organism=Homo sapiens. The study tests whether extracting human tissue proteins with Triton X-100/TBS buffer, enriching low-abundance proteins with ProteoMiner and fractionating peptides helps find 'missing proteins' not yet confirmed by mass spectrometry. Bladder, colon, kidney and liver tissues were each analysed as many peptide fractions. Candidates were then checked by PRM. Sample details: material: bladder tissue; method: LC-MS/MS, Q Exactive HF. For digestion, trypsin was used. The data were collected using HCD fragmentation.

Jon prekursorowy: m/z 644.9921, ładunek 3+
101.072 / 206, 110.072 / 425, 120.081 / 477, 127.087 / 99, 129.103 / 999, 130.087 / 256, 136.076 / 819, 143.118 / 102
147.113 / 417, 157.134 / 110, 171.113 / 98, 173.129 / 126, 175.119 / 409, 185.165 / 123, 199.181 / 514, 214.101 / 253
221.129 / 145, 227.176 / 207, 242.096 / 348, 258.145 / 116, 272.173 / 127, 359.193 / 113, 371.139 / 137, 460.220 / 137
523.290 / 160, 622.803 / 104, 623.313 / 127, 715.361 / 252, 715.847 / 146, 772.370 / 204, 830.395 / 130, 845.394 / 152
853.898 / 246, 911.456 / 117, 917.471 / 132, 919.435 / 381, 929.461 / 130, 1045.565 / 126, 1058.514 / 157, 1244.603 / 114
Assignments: y1 +K 147.113 | y6 715.361 | y7 +D 830.395 | y8 +V 929.461 | y9 +E 1058.514 | y11 +SV 1244.603 | y11²⁺ 622.803 | y14²⁺ +NGQ 772.370 | y15²⁺ +Y 853.898 | b2 +IL 227.176 | y1-H2O 129.103 | y1-NH3 130.087 | y8-H2O 911.456 | y15-NH3²⁺ 845.394 | a2 199.181 | immonium Q 101.072 | immonium H 110.072 | immonium Y 136.076
Peptide candidates: {"ILYNGQSVEVDGHSMRK": 0.99}
Formula: C82H133N25O27S
Intensity explained: 58%
Backbone bonds with an ion: 8 of 16
Source protein: Receptor-type tyrosine-protein phosphatase F (PTPRF, P10586)
Location: 1046-1062
Observed mass: 1931.954 Da